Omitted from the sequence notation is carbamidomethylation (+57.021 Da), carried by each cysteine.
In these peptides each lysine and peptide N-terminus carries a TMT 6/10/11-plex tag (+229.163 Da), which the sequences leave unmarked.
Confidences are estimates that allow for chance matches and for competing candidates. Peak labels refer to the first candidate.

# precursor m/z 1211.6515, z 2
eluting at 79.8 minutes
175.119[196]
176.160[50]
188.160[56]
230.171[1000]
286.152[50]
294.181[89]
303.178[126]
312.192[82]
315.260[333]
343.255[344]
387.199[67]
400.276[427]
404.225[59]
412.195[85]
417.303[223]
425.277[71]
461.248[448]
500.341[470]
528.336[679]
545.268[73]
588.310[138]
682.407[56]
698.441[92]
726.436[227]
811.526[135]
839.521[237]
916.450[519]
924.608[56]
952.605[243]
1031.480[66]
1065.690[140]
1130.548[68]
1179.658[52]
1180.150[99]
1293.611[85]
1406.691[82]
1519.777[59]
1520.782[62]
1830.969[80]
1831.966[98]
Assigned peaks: 175.119 y1, 303.178 y2, 404.225 y3, 343.255 b1, 400.276 b2, 528.336 b3, 726.436 b5, 839.521 b6, 952.605 b7, 1065.690 b8, 286.152 y2-NH3, 387.199 y3-NH3, 588.310 y5-CH4SO, 916.450 y9-CH4SO, 1031.480 y10-CH4SO, 1130.548 y11-CH4SO, 1293.611 y12-CH4SO, 1406.691 y13-CH4SO, 1519.777 y14-CH4SO, 1830.969 y17-CH4SO, 315.260 a1, 500.341 a3, 698.441 a5, 811.526 a6, 924.608 a7, 294.181 internal-PTL-H2O, 312.192 internal-PTL, 425.277 internal-PTLL, 230.171 whole tag, 1520.782 y14-CH4SO+i, 1831.966 y17-CH4SO+i
Shortlist:
  IGQPTLLLYVDAGAETM[+15.9949]TQR	0.99
Monoisotopic mass: 2421.2777 Da
Precursor mass error: +4.5 ppm
Matched intensity: 85%
Cleavages seen: 10 of 19
Taxon: Mus musculus
Order not fixed by the main ion series: P4-T5, Y9-M17

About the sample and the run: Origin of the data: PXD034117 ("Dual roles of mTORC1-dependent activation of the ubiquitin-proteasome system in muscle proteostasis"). Sample: Mus musculus. The sample: material: skeletal muscle. The protease here was trypsin. For these measurements the instrument was Q Exactive HF.